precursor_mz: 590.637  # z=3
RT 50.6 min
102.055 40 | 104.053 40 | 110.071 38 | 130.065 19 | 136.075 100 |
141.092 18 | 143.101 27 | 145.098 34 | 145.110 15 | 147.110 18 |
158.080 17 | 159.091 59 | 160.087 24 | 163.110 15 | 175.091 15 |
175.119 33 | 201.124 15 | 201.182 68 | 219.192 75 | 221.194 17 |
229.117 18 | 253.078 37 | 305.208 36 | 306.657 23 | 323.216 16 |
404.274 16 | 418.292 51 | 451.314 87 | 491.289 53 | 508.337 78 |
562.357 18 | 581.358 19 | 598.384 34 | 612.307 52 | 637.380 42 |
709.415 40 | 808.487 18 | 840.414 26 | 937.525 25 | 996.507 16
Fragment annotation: 102.055 imm(E), 104.053 imm(M), 201.124 b2, 451.314 y1, 508.337 y2, 637.380 y3
Suggested sequence: VTDEMLLEAMEGK(itraq8)
Confidence: 70%

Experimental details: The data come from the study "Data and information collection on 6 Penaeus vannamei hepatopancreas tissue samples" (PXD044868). The material is from Penaeus vannamei. Conditions of this sample: material: hepatopancreas; treatment: white spot syndrome virus infection; time: 12 h post infection. Protease for the digest: trypsin. Which instrument? Q Exactive HF.